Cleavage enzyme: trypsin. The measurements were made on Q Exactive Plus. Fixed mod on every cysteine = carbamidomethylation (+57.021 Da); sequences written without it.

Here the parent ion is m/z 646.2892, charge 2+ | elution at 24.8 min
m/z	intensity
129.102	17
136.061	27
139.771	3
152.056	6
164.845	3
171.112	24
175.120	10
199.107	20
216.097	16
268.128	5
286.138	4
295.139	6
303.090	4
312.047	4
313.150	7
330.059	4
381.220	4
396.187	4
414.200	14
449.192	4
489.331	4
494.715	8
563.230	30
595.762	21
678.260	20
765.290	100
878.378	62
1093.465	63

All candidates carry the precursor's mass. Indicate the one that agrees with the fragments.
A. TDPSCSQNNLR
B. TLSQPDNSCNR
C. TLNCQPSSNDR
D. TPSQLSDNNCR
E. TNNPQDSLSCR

D, peptide TPSQLSDNNCR.

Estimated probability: 99%
What each peak is:
171.11	a2
175.12	y1
199.11	b2
216.10	internal SQ
268.13	b3-H2O
286.14	b3
295.14	internal PSQ-H2O
313.15	internal PSQ
396.19	b4-H2O
414.20	b4
449.19	y3
494.72	y8-H2O^2+
563.23	y4
595.76	y10^2+
678.26	y5
765.29	y6
878.38	y7
1093.47	y9